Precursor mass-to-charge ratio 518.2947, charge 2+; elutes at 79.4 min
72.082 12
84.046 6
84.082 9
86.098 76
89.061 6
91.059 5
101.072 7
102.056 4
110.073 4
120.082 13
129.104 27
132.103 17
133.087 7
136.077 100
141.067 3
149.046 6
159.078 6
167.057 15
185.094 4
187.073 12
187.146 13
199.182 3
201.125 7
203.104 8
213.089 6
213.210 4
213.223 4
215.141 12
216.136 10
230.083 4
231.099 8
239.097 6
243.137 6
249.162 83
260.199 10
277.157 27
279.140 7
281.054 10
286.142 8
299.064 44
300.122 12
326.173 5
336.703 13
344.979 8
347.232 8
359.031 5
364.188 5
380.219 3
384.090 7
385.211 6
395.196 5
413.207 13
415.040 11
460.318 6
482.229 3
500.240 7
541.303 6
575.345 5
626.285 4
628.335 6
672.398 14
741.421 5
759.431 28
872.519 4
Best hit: YLSPDLSKI
Chance of being right: 99%
PTMs: none
Bond coverage: 8 of 8
Protein: Serine/threonine-protein kinase A-Raf (ARAF, P10398)
Location: 526-534
Species: Homo sapiens
Measured neutral mass: 1034.575 Da
Fragment matches: 136.077 = imm(Y) | 249.162 = a2 | 86.098 = imm(L/I) | 759.431 = y7 | 277.157 = b2 | 132.103 = y1 | 672.398 = y6 | 336.703 = y6^2+ | 413.207 = int(LSPD) | 300.122 = int(SPD) | 260.199 = y2 | 216.136 = int(SK) | 84.082 = imm(K-17) | 347.232 = y3 | 201.125 = int(LS) | 213.089 = int(PD) | 460.318 = y4 | 541.303 = int(PDLSK) | 575.345 = y5 | 326.173 = int(PDL) | 741.421 = y7-18 | 364.188 = b3 | 872.519 = y8 | 185.094 = int(SP) | 380.219 = y7^2+

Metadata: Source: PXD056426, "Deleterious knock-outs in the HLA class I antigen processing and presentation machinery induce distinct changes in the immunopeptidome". Derived from Homo sapiens. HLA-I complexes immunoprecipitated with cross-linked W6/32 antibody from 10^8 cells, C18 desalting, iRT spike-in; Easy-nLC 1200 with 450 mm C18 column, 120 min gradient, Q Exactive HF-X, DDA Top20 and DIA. Recorded for this sample: strain: HAP1; material: cultured cells; extract: HLA class I immunopeptides (W6/32 immunoprecipitation). The workflow contained no protease digestion step. The method of fragmentation was HCD.